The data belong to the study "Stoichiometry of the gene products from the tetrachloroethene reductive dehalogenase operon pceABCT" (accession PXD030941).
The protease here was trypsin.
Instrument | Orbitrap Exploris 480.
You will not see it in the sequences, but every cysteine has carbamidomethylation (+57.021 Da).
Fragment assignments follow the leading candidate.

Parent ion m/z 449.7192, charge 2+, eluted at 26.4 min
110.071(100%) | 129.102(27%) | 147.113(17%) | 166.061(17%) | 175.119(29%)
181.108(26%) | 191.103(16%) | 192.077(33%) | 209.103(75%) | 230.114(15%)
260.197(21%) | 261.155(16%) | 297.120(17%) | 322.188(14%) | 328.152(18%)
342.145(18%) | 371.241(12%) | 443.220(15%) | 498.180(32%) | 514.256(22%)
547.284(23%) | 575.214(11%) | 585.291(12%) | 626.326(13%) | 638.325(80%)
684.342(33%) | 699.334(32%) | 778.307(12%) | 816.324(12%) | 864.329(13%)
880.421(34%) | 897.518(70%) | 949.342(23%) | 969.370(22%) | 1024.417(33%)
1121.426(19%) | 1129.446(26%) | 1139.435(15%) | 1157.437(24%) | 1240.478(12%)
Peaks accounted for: 110.071 Imm-H; 175.119 y1; 297.120 b3-NH3; 443.220 y3; 514.256 y4; 585.291 y5; 699.334 y6
Likeliest peptide: QANAAHMR
Est. probability: 99%
Alternative assignments: nothing close
Modifications: none; Elemental formula: C35H59N15O11S; Monoisotopic mass: 897.4239 Da; Matched intensity: 21%; Bond coverage: 5 of 7; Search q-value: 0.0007; Observed mass: 897.424 Da; Order not shown by the fragments: Q1-A2, H6-M7